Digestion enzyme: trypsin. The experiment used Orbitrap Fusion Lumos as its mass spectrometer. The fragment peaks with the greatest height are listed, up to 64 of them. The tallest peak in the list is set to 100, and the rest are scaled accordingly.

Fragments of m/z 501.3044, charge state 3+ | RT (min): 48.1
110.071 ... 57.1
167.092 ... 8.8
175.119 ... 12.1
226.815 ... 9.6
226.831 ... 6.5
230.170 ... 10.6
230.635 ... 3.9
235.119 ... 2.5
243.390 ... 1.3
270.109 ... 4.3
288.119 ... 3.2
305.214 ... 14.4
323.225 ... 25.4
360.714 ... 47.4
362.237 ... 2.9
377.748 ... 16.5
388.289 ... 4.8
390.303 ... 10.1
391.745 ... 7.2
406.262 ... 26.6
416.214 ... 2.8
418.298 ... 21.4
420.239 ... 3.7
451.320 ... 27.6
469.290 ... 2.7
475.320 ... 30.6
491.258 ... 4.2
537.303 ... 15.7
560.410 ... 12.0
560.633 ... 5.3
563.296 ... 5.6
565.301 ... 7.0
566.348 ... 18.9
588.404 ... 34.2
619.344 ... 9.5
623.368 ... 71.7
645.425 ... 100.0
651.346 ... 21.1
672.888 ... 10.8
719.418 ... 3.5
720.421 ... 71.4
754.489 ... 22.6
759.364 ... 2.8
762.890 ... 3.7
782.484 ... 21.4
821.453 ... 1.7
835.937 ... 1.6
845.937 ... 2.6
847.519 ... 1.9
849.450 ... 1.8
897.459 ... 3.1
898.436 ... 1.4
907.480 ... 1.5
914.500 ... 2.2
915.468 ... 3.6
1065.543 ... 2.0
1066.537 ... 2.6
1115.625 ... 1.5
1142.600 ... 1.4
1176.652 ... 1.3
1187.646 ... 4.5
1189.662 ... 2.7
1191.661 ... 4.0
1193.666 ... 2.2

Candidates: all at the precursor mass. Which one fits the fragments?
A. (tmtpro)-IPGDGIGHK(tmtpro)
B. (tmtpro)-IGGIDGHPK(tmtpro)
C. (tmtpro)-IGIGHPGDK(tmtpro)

Choice C ((tmtpro)-IGIGHPGDK(tmtpro)).

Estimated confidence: 0.99
Assignments: {"451.320": "y_1", "566.348": "y_2", "623.368": "y_3", "720.421": "y_4", "360.714": "y_4(2+)", "914.500": "y_6", "418.298": "b_1", "475.320": "b_2", "588.404": "b_3", "645.425": "b_4", "782.484": "b_5", "391.745": "b_5(2+)", "420.239": "y_5-18(2+)", "390.303": "a_1", "560.410": "a_3", "754.489": "a_5", "235.119": "int HP", "270.109": "int PGD", "110.071": "imm(H)", "305.214": "intact tag"}